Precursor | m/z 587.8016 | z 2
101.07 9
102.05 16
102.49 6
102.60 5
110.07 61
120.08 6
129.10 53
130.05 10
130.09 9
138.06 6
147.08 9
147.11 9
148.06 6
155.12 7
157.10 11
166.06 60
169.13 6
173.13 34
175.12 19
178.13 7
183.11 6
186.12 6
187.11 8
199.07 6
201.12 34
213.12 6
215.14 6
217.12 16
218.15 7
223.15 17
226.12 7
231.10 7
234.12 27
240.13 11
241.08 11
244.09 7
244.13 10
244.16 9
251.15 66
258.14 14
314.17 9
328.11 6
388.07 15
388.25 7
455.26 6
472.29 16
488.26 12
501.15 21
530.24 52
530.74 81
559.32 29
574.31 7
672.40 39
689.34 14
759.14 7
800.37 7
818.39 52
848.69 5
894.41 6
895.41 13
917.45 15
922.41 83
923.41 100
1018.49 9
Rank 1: GVTVEDADAVAK, 99%
Calculated mass: 1173.5877 Da | Mass error: +0.8 ppm | Matched intensity: 22% | Bonds covered: 8 of 11 | Protein match: glutamate formimidoyltransferase (ftcD, A0ABX6J567) | Precursor neutral mass: 1173.589 Da
What each peak is:
* 102.05 = immonium E
* 129.10 = a2
* 130.09 = y1-NH3
* 147.11 = y1
* 157.10 = b2
* 201.12 = y2-NH3
* 218.15 = y2
* 240.13 = b3-H2O
* 258.14 = b3
* 388.25 = y4
* 574.31 = y6
* 689.34 = y7
* 800.37 = y8-H2O
* 818.39 = y8
* 917.45 = y9
* 1018.49 = y10

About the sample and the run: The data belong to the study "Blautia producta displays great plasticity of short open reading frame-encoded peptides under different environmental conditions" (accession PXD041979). The sample was taken from Blautia producta ATCC 27340 = DSM 2950. Sample conditions: strain: DSM 2950; genome: CP039126; material: cells; time: exponential phase; medium: YCFA; extract: low-molecular-weight fraction, basic depletion (ACN/TEAB). Digested with trypsin. The data were collected using HCD fragmentation.